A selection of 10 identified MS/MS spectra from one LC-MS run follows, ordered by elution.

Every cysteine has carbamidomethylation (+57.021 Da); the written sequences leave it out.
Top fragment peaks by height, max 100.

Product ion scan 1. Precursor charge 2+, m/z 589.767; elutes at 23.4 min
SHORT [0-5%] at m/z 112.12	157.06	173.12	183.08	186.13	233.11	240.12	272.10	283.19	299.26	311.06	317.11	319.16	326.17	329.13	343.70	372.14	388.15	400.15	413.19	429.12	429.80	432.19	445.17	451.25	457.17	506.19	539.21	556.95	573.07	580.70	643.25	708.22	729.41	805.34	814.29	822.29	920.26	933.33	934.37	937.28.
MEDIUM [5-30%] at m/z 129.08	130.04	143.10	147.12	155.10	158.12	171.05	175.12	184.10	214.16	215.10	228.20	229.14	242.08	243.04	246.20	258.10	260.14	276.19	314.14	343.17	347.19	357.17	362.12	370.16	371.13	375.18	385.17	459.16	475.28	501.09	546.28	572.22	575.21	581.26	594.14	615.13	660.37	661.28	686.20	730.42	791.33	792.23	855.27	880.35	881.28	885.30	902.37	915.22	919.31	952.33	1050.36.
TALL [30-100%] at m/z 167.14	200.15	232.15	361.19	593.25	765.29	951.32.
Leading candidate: QMQMNAQAEK
Assignment confidence: confident
Marked peaks:
| m/z | ion |
|---|---|
| 232.15 | a2 |
| 371.13 | b3-NH3 |
| 129.08 | y1-H2O |
| 347.19 | y3 |
| 660.37 | y6 |
| 147.12 | y1 |
| 546.28 | y5 |
| 243.04 | b2-NH3 |
| 260.14 | b2 |
| 791.33 | y7 |
| 902.37 | y8-NH3 |
| 242.08 | b2-H2O |
| 885.30 | b8-H2O |
| 370.16 | b3-H2O |
| 686.20 | b6-H2O |
| 475.28 | y4 |
| 276.19 | y2 |
| 792.23 | y7 M+1 |
| 814.29 | b7-H2O |
| 388.15 | b3 |
| 372.14 | b3-NH3 M+1 |

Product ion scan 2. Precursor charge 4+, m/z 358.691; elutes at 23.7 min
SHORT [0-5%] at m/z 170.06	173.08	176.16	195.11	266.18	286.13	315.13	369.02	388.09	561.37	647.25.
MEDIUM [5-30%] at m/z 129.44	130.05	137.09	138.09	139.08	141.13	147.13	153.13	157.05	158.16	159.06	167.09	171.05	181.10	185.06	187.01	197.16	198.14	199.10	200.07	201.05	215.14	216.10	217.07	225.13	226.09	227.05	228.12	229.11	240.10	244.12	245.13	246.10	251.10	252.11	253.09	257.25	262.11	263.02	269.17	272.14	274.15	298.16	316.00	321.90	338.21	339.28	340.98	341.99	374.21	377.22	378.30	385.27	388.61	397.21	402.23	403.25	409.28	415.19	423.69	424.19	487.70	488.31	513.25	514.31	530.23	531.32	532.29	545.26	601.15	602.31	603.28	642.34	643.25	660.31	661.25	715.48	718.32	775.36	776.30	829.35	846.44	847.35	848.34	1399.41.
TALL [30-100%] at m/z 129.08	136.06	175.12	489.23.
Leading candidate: TNELKADEERVK
Assignment confidence: confident
Marked peaks:
| m/z | ion |
|---|---|
| 129.08 | y1-H2O |
| 846.44 | y7 |
| 660.31 | y5 |
| 199.10 | b2-NH3 |
| 775.36 | y6 |
| 531.32 | y4 |
| 847.35 | y7 M+1 |
| 487.70 | y8 2+ |
| 147.13 | y1 |
| 402.23 | y3 |
| 216.10 | b2 |
| 513.25 | y4-H2O |
| 661.25 | y5 M+1 |
| 424.19 | y7 2+ |
| 246.10 | y2 |
| 229.11 | y2-NH3 |
| 385.27 | y3-NH3 |
| 643.25 | b11 2+ or y5-NH3 |
| 642.34 | y5-H2O |
| 776.30 | y6 M+1 |
| 266.18 | y4 2+ |

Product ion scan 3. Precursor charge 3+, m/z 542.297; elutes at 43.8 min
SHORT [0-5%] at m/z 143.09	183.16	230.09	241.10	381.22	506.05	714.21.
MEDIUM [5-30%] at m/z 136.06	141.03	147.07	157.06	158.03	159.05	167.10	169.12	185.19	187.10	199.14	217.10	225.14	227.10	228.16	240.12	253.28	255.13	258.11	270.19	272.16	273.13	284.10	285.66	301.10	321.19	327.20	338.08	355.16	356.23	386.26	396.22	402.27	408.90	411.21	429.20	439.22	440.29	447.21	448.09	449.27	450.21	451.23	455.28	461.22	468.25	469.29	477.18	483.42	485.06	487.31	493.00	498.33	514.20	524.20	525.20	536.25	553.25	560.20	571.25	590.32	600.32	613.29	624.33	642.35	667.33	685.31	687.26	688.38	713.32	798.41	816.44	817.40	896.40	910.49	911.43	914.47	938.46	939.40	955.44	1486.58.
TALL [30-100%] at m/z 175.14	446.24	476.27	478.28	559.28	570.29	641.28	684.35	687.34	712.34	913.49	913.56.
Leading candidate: RLGQDAAPEKLGVDR
Assignment confidence: confident
Marked peaks:
| m/z | ion |
|---|---|
| 570.29 | b5 |
| 712.34 | b7 |
| 559.28 | y5 |
| 446.24 | y4 |
| 175.14 | y1 |
| 641.28 | b6 |
| 687.34 | y6 |
| 913.49 | y8 |
| 571.25 | b5 M+1 |
| 272.16 | y2-H2O |
| 816.44 | y7 |
| 642.35 | b6 M+1 |
| 713.32 | b7 M+1 |
| 938.46 | b9 |
| 553.25 | b5-NH3 |
| 560.20 | y5 M+1 |
| 447.21 | y4 M+1 |
| 817.40 | y7 M+1 |
| 455.28 | b4 |
| 688.38 | y6 M+1 |
| 396.22 | b8-H2O 2+ |
| 136.06 | b2 2+ |
| 327.20 | b3 |
| 798.41 | y7-H2O |
| 624.33 | b6-NH3 |
| 429.20 | y4-NH3 |
| 590.32 | b11 2+ |
| 613.29 | a6 |
| 939.40 | b9 M+1 |
| 270.19 | b2 |
| 158.03 | y1-NH3 |
| 408.90 | y7 2+ |
| 285.66 | b5 2+ |
| 157.06 | y1-H2O |
| 321.19 | b6 2+ |
| 493.00 | y9 2+ |

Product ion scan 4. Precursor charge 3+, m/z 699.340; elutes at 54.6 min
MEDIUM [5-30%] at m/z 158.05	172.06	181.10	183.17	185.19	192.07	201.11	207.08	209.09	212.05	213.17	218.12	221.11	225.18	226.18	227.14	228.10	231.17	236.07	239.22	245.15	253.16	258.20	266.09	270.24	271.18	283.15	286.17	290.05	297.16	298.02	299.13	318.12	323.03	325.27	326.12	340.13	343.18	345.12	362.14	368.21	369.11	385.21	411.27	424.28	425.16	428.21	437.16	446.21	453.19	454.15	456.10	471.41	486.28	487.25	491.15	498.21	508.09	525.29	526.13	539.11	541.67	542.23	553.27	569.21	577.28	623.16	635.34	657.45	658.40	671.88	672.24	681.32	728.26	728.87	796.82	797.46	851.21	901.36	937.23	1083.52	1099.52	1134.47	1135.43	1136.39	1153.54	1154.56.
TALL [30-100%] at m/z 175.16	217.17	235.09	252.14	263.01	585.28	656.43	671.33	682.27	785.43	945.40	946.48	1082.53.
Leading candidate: DFLKHNPQNPSWADRDR
Assignment confidence: confident
Marked peaks:
| m/z | ion |
|---|---|
| 235.09 | a2 |
| 175.16 | y1 |
| 671.33 | y11 2+ |
| 263.01 | b2 |
| 728.26 | y12 2+ |
| 486.28 | b4-H2O or y12 3+ |
| 796.82 | y13 2+ |
| 446.21 | y3 |
| 290.05 | y2 |

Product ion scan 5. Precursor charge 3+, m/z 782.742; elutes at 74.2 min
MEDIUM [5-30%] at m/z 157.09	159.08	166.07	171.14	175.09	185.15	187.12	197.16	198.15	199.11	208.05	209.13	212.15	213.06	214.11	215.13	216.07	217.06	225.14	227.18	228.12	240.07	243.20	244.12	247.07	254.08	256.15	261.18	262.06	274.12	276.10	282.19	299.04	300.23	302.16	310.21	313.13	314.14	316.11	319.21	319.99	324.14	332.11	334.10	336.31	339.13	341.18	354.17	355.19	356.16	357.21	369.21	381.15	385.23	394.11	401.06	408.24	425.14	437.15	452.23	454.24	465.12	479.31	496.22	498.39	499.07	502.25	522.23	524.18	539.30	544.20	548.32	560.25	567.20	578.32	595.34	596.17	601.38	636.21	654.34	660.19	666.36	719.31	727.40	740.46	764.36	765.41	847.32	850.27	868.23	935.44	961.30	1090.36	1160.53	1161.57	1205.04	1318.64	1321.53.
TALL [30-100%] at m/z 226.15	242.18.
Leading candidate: LQIVKYDDACDPKQAVAVANK
Assignment confidence: confident
Marked peaks:
| m/z | ion |
|---|---|
| 242.18 | b2 |
| 355.19 | b3 |
| 261.18 | y2 |
| 225.14 | b2-NH3 |
| 332.11 | y3 |
| 502.25 | y5 |
| 454.24 | b4 |
| 214.11 | a2 |
| 601.38 | y6 |
| 1321.53 | b11 |
| 727.40 | b6-H2O |
| 437.15 | b4-NH3 |
| 654.34 | y7-H2O |
| 381.15 | y11 3+ |

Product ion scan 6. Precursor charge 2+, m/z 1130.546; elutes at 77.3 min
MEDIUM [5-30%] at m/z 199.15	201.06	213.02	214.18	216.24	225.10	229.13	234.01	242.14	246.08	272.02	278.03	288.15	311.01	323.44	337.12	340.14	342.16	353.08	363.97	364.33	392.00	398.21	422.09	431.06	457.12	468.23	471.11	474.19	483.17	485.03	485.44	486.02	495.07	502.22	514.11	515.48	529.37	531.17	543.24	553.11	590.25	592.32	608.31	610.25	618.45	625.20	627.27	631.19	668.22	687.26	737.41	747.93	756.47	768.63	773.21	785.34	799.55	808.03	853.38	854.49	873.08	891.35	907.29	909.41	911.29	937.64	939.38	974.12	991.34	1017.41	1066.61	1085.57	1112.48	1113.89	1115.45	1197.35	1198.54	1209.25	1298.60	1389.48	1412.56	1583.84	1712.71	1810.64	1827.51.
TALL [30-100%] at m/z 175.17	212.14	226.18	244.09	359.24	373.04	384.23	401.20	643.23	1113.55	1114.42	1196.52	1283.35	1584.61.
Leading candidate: LQKNECQVM(+15.99)PYPNPADIAR
Assignment confidence: confident
Marked peaks:
| m/z | ion |
|---|---|
| 1113.55 | y10 |
| 359.24 | y3 |
| 175.17 | y1 |
| 853.38 | y8 |
| 342.16 | a3 or y3-NH3 |
| 854.49 | y8 M+1 |
| 225.10 | b2-NH3 |
| 242.14 | b2 |
| 1389.48 | b11-H2O |
| 214.18 | a2 |
| 756.47 | y7 |
| 246.08 | y2 |
| 353.08 | b3-NH3 |
| 474.19 | y4 |
| 773.21 | b6 |
| 229.13 | y2-NH3 |

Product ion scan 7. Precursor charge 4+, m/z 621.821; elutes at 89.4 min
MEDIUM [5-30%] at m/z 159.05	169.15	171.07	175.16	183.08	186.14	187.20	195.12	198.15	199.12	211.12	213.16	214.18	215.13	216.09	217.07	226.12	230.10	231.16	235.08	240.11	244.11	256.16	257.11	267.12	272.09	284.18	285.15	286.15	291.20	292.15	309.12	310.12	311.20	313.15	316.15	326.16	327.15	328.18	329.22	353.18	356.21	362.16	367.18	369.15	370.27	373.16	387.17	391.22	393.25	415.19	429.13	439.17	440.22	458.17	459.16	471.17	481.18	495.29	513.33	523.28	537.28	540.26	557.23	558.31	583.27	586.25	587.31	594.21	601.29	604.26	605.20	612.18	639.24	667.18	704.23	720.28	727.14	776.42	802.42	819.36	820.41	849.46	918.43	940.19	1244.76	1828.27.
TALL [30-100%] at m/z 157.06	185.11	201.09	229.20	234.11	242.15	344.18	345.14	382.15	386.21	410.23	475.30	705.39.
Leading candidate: KYVVDDEKLQNFSVDTQLQSK
Assignment confidence: confident
Marked peaks:
| m/z | ion |
|---|---|
| 410.23 | y7 2+ |
| 345.14 | y3-NH3 |
| 475.30 | y4 |
| 234.11 | y2 |
| 344.18 | y3-H2O |
| 819.36 | y7 |
| 373.16 | b3-H2O |
| 217.07 | y2-NH3 |
| 704.23 | y6 |
| 918.43 | y8 |
| 391.22 | b3 |
| 362.16 | y3 |
| 586.25 | y5-NH3 |
| 802.42 | y7-NH3 |
| 720.28 | b6 |
| 667.18 | b11 2+ |
| 849.46 | b7 |
| 820.41 | y7 M+1 |
| 458.17 | y4-NH3 |

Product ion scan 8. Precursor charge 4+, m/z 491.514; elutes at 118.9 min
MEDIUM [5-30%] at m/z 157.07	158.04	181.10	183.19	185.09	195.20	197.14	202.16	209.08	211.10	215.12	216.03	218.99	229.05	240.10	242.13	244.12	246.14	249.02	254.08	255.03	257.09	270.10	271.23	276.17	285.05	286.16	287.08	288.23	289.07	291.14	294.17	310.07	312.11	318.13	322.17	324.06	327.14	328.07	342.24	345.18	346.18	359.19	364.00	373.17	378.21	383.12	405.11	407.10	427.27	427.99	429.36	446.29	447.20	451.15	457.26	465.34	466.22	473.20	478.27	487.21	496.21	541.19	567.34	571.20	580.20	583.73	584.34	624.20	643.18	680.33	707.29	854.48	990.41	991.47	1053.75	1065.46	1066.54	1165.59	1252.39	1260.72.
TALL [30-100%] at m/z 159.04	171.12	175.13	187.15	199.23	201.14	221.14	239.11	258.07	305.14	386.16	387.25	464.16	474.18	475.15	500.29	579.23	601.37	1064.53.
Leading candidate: ADILTFHTPLFKDGPYK
Assignment confidence: confident
Marked peaks:
| m/z | ion |
|---|---|
| 464.16 | y4 |
| 579.23 | y5 |
| 187.15 | b2 |
| 1064.53 | y9 |
| 159.04 | a2 |
| 1065.46 | y9 M+1 |
| 707.29 | y6 |
| 447.20 | y4-NH3 |
| 407.10 | y3 |
| 854.48 | y7 |
| 1165.59 | y10 |
| 580.20 | y5 M+1 |
| 310.07 | y2 |
| 487.21 | precursor-H2O 4+ |
| 496.21 | b5-H2O |
| 465.34 | y4 M+1 |

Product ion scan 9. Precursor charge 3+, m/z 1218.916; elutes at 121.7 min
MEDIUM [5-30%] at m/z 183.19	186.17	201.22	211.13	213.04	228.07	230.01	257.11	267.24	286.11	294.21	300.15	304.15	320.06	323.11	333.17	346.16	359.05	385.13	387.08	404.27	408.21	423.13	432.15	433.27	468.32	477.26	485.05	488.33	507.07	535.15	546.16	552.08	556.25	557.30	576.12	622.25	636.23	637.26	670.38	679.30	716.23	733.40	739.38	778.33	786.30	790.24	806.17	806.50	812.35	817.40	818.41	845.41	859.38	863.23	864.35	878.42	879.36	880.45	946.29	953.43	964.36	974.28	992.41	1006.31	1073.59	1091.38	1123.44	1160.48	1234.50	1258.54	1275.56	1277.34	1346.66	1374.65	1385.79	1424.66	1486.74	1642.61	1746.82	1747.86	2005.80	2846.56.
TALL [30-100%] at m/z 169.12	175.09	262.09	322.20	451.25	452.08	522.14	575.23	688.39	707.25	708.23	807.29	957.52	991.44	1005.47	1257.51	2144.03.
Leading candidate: ALHEANAVGQVAGGVPAM(+15.99)CDGVTQGQDGMELSLLSR
Assignment confidence: probable
Other contenders: ALHEANAVGQVAGGVPAMCDGVTQGQDGM(+15.99)ELSLLSR (unlikely)
These differ only in where the modification sits.
Marked peaks, taking the likeliest candidate:
| m/z | ion |
|---|---|
| 451.25 | b4 |
| 707.25 | b7 |
| 522.14 | b5 |
| 575.23 | y5 |
| 688.39 | y6 |
| 175.09 | y1 |
| 1257.51 | b14-H2O |
| 708.23 | b7 M+1 |
| 991.44 | b10 |
| 1005.47 | y9 |
| 262.09 | y2 |
| 322.20 | b3 |
| 557.30 | y5-H2O |
| 679.30 | a7 |
| 636.23 | b6 |
| 806.50 | b8 |
| 992.41 | b10 M+1 |
| 304.15 | b3-H2O |
| 433.27 | b4-H2O |
| 1346.66 | a15 |
| 817.40 | y7 |
| 1374.65 | b15 |
| 432.15 | b9 2+ |
| 670.38 | y6-H2O |
| 1006.31 | y9 M+1 |
| 1275.56 | b14 |
| 294.21 | a3 |
| 845.41 | b18 2+ or b9-H2O |
| 778.33 | a8 |
| 488.33 | y4 |
| 576.12 | y5 M+1 |

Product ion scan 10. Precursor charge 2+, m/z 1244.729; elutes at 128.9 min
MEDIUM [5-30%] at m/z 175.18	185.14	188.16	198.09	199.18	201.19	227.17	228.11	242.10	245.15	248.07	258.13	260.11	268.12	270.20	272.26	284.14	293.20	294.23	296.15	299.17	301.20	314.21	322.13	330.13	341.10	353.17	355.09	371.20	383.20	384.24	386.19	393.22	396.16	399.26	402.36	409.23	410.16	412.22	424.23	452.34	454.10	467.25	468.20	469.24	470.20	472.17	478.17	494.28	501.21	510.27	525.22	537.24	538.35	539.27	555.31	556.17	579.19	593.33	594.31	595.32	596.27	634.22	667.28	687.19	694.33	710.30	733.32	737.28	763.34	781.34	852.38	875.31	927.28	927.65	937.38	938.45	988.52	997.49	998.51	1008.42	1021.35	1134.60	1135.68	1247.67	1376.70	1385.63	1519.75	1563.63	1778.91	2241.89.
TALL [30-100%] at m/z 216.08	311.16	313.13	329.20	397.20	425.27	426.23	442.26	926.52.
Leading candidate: QSLLIGVATSSLALHAPSQIVAAIK
Assignment confidence: confident
Marked peaks:
| m/z | ion |
|---|---|
| 329.20 | b3 |
| 311.16 | b3-H2O |
| 926.52 | y9 |
| 442.26 | b4 |
| 425.27 | b4-NH3 |
| 313.13 | y3-H2O |
| 216.08 | b2 |
| 424.23 | b4-H2O |
| 402.36 | y4 |
| 260.11 | y2 |
| 997.49 | y10 |
| 1134.60 | y11 |
| 301.20 | a3 |
| 998.51 | y10 M+1 |
| 1135.68 | y11 M+1 |
| 198.09 | b2-H2O |
| 595.32 | b6-NH3 |
| 594.31 | b6-H2O |
| 188.16 | a2 |
| 694.33 | b7-NH3 |
| 537.24 | b5-H2O |
| 501.21 | y5 |
| 555.31 | b5 |
| 1247.67 | y12 |

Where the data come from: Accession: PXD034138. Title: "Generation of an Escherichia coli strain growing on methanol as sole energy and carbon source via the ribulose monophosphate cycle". The sample was obtained from Escherichia coli. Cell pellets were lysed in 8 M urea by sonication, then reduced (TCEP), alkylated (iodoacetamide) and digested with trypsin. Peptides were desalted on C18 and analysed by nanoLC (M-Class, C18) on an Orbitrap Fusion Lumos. Digested with trypsin. Measured on Orbitrap Fusion Lumos. Expect fragment mass errors of up to 0.5 m/z.